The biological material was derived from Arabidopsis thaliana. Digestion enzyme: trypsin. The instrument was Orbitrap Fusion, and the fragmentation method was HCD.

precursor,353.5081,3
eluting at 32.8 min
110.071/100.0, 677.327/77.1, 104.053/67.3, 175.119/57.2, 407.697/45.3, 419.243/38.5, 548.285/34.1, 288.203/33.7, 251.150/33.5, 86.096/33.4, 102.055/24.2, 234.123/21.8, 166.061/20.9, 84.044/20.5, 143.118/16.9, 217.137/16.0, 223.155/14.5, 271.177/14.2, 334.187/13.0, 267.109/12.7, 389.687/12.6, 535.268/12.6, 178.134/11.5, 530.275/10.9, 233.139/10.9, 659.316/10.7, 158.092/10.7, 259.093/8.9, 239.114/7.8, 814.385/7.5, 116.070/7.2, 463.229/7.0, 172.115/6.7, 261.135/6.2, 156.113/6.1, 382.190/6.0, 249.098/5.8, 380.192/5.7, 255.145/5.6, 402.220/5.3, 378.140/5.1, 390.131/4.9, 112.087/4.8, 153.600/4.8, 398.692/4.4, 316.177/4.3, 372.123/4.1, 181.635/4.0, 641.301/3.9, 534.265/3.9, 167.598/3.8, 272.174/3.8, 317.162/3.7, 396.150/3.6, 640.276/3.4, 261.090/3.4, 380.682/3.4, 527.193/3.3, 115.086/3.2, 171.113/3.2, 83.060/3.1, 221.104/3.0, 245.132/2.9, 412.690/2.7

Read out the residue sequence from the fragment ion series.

Precursor m/z = 353.5081, charge = 3+, neutral mass = 1057.502 Da.

Series: y; read from: C-terminus; start: water plus a proton (19.018):
y1 175.119: +156.101 = R
y2 288.203: +113.084 = L/I
y3 419.243: +131.040 = M
y4 548.285: +129.042 = E
y5 677.327: +129.042 = E
y6 814.385: +137.058 = H
From: last y ion; to: whole peptide (MH+); difference: 244.12 = maybe F + P, or L/I + M; order not shown

b ions in order from the N-terminus, measured from a proton (1.007):
b2 245.132: +244.125 = maybe F + P, or L/I + M; order not shown
b3 382.190: +137.058 = H
b5 640.276: +258.086 = a mass that would fit E + E
From the last b ion to the whole peptide (MH+, less water): 400.22 = an unassigned stretch

Partial sequence: [244.125 Da]HEEMLR. L = Leu or Ile.

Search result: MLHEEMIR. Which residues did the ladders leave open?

Gap 244.125 -> ML (244.125)
Total: 1057.505 Da calculated, 1057.502 Da from the precursor.

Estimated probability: 0.99
Identified fragments:
84.044  E-H2O immonium
86.096  L/I immonium
102.055  E immonium
104.053  M immonium
110.071  H immonium
112.087  R-NH3 immonium
158.092  y1-NH3
175.119  y1
217.137  a2
223.155  internal-LH-CO
239.114  internal-HE-CO
245.132  b2
249.098  internal-HE-H2O
251.150  internal-LH
259.093  internal-EE
261.090  internal-EM
267.109  internal-HE
271.177  y2-NH3
288.203  y2
372.123  internal-EEM-H2O
378.140  internal-HEE-H2O
380.192  internal-LHE
382.190  b3
390.131  internal-EEM
396.150  internal-HEE
398.692  y6-H2O²⁺
402.220  y3-NH3
407.697  y6²⁺
419.243  y3
527.193  internal-HEEM
530.275  y4-H2O
548.285  y4
640.276  b5
659.316  y5-H2O
677.327  y5
814.385  y6